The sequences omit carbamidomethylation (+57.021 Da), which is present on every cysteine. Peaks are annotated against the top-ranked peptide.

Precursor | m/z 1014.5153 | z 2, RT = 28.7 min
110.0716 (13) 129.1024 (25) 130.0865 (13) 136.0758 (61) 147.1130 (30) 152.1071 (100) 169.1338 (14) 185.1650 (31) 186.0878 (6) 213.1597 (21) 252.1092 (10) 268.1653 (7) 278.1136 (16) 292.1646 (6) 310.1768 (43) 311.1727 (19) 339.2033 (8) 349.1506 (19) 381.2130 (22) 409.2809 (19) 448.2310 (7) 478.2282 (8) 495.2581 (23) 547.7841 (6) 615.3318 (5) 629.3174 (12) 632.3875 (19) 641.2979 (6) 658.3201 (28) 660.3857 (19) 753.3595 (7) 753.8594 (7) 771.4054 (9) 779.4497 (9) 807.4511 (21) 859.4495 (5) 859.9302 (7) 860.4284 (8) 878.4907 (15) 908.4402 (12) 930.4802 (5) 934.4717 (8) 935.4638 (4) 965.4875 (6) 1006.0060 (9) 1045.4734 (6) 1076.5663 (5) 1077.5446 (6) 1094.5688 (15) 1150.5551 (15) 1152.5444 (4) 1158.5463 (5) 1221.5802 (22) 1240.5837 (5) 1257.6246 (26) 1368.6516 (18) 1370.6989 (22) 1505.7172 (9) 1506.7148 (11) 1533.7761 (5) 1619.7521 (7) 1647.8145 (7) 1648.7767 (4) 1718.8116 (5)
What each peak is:
ion	m/z
y1	147.1130
y2	310.1768
y3	381.2130
y4	495.2581
y5	658.3201
y6	771.4054
y7	934.4717
y9	1150.5551
y10	1221.5802
y11	1368.6516
y12	1505.7172
y12^2+	753.3595
y13	1619.7521
y14^2+	908.4402
b2	213.1597
b3	409.2809
b5	660.3857
b6	807.4511
b7	878.4907
b9	1094.5688
b9^2+	547.7841
b10	1257.6246
b10^2+	629.3174
b11	1370.6989
b12	1533.7761
b13	1647.8145
b14^2+	859.9302
y1-H2O	129.1024
y1-NH3	130.0865
y2-H2O	292.1646
y4-NH3	478.2282
y5-NH3	641.2979
b9-H2O	1076.5663
b9-NH3	1077.5446
a2	185.1650
a5	632.3875
p-NH3^2+	1006.0060
internal NA	186.0878
internal NH	252.1092
internal YN	278.1136
internal K[Crotonyl]N	311.1727
internal YNA	349.1506
internal K[Crotonyl]NH	448.2310
imm H	110.0716
imm Y	136.0758
y12^2+ iso1	753.8594
b14^2+ iso1	860.4284
y12 iso1	1506.7148
Possible sequences:
* VIK[Crotonyl]NHFASEYIYNAYK [high]
Formula: C97H138N22O26 | Calculated monoisotopic mass: 2027.0153 Da | Share of listed intensity explained: 80% | Bond coverage: 13 of 15 | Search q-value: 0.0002 | Protein's organism: Escherichia coli | Precursor neutral mass: 2027.016 Da

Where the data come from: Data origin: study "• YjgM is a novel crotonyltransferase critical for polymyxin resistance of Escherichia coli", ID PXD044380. The sample material stems from Escherichia coli. The sample: material: whole-cell protein; genotype: wild type; extract: crotonyl-lysine peptide enrichment. The digesting enzyme was trypsin. Mass spectrometer: Q Exactive. Fragmentation method: HCD.